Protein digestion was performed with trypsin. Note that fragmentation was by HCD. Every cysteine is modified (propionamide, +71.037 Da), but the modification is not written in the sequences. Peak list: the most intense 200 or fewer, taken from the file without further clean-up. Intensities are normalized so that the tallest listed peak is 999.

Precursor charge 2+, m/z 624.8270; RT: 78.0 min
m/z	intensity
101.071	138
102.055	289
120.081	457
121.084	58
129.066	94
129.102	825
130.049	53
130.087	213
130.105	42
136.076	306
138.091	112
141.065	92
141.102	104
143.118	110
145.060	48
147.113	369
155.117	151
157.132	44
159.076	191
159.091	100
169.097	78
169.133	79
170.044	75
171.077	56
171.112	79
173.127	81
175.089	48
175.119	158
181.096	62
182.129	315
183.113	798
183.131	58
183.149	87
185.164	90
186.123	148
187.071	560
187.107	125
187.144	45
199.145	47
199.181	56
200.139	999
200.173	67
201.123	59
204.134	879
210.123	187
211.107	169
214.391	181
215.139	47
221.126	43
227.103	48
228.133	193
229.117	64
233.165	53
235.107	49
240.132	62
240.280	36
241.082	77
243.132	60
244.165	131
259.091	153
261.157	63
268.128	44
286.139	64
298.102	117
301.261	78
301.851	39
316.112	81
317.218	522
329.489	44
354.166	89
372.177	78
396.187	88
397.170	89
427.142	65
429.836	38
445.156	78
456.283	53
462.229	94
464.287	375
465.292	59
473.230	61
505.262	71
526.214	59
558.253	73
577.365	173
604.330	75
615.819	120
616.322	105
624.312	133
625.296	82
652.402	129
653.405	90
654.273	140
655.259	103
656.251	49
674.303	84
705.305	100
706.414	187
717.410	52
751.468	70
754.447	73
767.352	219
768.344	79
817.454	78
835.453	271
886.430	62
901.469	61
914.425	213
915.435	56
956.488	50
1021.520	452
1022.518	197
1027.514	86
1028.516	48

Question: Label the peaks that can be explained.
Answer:
| m/z | ion |
|---|---|
| 200.139 | a2 |
| 204.134 | y2 |
| 129.102 | y1-H2O |
| 187.071 | int. GE |
| 317.218 | y3 |
| 120.081 | imm F |
| 1021.520 | y9 |
| 464.287 | y4 |
| 147.113 | y1 |
| 102.055 | imm E |
| 835.453 | y7 |
| 767.352 | b7-H2O |
| 130.087 | y1-NH3 |
| 914.425 | b8-H2O |
| 1022.518 | y9 isotope |
| 228.133 | b2 |
| 159.076 | int. GE-CO |
| 706.414 | y6 |
| 210.123 | b2-H2O |
| 577.365 | y5 |
| 211.107 | b2-NH3 |
| 259.091 | int. EE |
| 186.123 | y2-H2O |
| 654.273 | b6-H2O |
| 101.071 | a1 |
| 187.107 | y2-NH3 |
| 615.819 | precursor-H2O^2 |
| 298.102 | int. GEE-H2O |
| 143.118 | int. LG-CO |
| 616.322 | precursor-H2O^2 isotope |
| 655.259 | b6-NH3 |
| 354.166 | int. EEL-H2O |
| 397.170 | b4-NH3 |
| 396.187 | b4-H2O |
| 1027.514 | b9-H2O |
| 316.112 | int. GEE |
| 768.344 | b7-NH3 |
| 171.112 | int. LG |
| 817.454 | y7-H2O |
| 372.177 | int. EEL |
| 445.156 | int. GEEE |
| 241.082 | int. EE-H2O |
| 286.139 | int. VGE |
| 243.132 | int. EL |
| 526.214 | b5-NH3 |
| 465.292 | y4 isotope |
| 121.084 | imm F isotope |
| 915.435 | b8-H2O isotope |
| 1028.516 | b9-H2O isotope |
| 215.139 | int. EL-CO |
| 268.128 | b3-NH3 |
| 130.105 | y1-H2O isotope |

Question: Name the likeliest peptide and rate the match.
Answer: QVGEEELFLGK
Probability correct: 99%

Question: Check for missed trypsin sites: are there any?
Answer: None present.

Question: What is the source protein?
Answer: Uncharacterized protein (PANT1444_LOCUS4317, A0A7S0E5Z5, Phaeocystis antarctica), residues 228 to 238.